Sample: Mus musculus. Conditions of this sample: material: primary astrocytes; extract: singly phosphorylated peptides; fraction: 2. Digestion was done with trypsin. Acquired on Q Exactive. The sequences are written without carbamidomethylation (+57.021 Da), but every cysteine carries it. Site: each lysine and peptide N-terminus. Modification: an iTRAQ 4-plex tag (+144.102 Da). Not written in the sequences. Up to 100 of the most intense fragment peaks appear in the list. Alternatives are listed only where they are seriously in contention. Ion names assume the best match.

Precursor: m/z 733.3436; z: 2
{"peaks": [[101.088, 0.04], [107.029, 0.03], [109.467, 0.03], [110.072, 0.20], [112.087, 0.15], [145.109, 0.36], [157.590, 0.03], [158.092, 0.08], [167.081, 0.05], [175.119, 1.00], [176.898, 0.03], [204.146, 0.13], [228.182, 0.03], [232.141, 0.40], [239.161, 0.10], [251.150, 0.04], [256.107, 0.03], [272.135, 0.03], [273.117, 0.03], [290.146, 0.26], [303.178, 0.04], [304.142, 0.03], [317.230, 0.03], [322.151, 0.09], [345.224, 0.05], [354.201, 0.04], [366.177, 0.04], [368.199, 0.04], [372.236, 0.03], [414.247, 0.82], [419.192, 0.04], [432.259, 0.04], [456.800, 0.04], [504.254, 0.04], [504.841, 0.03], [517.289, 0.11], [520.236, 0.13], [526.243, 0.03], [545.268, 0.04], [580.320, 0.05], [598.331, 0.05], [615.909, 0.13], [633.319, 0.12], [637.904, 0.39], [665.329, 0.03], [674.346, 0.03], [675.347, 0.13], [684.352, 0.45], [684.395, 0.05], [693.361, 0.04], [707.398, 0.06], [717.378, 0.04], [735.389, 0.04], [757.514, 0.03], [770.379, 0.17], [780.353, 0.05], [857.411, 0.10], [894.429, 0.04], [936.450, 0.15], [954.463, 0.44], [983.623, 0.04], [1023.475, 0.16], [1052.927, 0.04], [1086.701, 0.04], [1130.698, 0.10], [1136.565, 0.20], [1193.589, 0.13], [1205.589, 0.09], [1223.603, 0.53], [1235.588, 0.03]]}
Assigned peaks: y1 +R at 175.119, y2 +D at 290.146, y3 +E at 419.192, y4 +T at 520.236, y5 +L at 633.319, y6 +H at 770.379, y7 +S at 857.411, y8 +P at 954.463, b1 +S at 232.141, b2 +L at 345.224, y1-17 at 158.092, y2-18 at 272.135, y2-17 at 273.117, y8-18 at 936.450, y10-98 at 1136.565, b3-98 at 414.247, b5-98 at 598.331, b6-98 at 735.389, b6-98^2 at 368.199, b10-98 at 1193.589, a1 at 204.146, a2 at 317.230, precursor-98^2 at 684.352, int(HL) at 251.150, int(PSH-18) at 304.142, int(PSH) at 322.151, int(PSHLTE) at 665.329, Imm-H at 110.072, Imm-R-17 at 112.087, tag ion at 145.109
Putative peptide: SLS[Phospho]PSHLTEDR (very high, 99%)
Chemical formula: C55[13C]3H97N17[15N]O24P
Calculated monoisotopic mass: 1464.6732 Da
Matched intensity: 67%
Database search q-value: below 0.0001
Precursor neutral mass: 1464.673 Da